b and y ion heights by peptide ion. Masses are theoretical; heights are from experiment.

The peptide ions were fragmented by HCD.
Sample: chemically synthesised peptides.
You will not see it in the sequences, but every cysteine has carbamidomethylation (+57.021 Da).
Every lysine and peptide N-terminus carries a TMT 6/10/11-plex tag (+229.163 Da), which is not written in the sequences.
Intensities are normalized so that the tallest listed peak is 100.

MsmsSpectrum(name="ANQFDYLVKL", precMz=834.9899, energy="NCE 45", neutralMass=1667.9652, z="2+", ions=[(301.21, 50, "b1"), (415.25, 44, "b2"), (489.36, 35, "y2"), (543.31, 38, "b3"), (588.43, 18, "y3"), (690.38, 15, "b4"), (701.51, 7, "y4"), (805.40, 100, "b5"), (864.58, 6, "y5"), (968.47, 30, "b6"), (1081.55, 9, "b7"), (1180.62, 4, "b8")])

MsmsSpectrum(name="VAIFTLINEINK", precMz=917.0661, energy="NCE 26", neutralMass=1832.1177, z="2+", ions=[(329.24, 100, "b1"), (400.28, 50, "b2"), (490.32, 50, "y2"), (513.36, 100, "b3"), (660.43, 50, "b4"), (846.49, 100, "y5"), (874.56, 50, "b6"), (959.57, 50, "y6"), (987.64, 50, "b7"), (1320.77, 50, "y9")])

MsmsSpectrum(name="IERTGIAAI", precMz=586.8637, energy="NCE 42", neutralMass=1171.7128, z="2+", ions=[(132.10, 86, "y1"), (203.14, 73, "y2"), (274.18, 5, "y3"), (343.25, 65, "b1"), (393.74, 57, "b5(2+)"), (450.28, 57, "b6(2+)"), (472.30, 100, "b2"), (485.80, 84, "b7(2+)"), (521.32, 35, "b8(2+)"), (545.33, 5, "y6"), (628.40, 5, "b3"), (701.43, 43, "y7"), (786.47, 19, "b5"), (830.47, 38, "y8"), (899.55, 14, "b6"), (970.59, 16, "b7")])

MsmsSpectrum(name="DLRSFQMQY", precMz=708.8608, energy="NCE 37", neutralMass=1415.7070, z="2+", ions=[(182.08, 17, "y1"), (310.14, 8, "y2"), (345.20, 44, "b1"), (351.21, 8, "b4(2+)"), (424.75, 12, "b5(2+)"), (441.18, 3, "y3"), (458.28, 12, "b2"), (488.77, 70, "b6(2+)"), (554.29, 31, "b7(2+)"), (614.38, 12, "b3"), (618.32, 57, "b8(2+)"), (701.41, 5, "b4"), (848.48, 18, "b5"), (976.54, 25, "b6"), (1072.52, 100, "y8"), (1107.58, 13, "b7"), (1235.64, 3, "b8")])